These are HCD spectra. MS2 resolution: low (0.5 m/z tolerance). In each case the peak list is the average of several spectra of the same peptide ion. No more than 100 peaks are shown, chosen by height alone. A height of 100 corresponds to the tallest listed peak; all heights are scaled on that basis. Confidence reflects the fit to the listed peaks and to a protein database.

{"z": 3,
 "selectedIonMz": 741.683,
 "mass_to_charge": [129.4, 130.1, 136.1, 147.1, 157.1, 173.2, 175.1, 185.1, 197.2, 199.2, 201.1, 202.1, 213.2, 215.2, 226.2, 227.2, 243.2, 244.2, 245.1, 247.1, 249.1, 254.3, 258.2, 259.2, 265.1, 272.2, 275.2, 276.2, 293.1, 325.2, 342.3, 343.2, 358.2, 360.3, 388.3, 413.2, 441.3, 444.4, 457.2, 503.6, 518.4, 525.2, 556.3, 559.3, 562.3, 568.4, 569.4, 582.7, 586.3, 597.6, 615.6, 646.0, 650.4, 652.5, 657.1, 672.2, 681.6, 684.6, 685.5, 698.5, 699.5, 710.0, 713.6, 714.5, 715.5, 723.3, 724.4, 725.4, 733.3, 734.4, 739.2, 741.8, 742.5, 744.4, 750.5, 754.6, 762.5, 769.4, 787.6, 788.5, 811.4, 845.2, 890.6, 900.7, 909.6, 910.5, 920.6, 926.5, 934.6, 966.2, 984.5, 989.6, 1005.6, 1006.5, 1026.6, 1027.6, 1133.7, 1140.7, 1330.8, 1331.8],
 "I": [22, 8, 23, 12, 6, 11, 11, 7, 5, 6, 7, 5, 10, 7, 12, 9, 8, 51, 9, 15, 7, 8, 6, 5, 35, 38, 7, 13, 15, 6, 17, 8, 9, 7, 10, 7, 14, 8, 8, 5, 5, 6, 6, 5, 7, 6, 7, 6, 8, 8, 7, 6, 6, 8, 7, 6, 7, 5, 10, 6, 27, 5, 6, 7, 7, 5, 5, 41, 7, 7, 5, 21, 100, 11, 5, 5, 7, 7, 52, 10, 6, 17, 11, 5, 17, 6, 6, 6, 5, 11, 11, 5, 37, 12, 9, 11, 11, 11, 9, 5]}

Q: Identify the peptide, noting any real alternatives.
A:
- EYIEDPDEVKPEGYDSIPK (firm)

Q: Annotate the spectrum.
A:
y1-17	130.1
imm Y	136.1
y1	147.1
y2-18	226.2
y2	244.2
a2	265.1
b2-18	275.2
b2	293.1
b3-18	388.3
y4	444.4
y9^2+	503.6
y5	559.3
b5	650.4
y12^2+	681.6
y13^2+	739.2
y14^2+	787.6
y15^2+	845.2
y16^2+	909.6
y17^2+	966.2
y9	1005.6
y9 M+1	1006.5
y10	1133.7

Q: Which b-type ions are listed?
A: b2 and b5.

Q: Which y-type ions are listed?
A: y1, y2, y4, y5, y9, y10, y12, y13, y14, y15, y16 and y17.

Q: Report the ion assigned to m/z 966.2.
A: mz=966.2; ion=y17^2+; description=the last 17 residues (IEDPDEVKPEGYDSIPK), charge 2+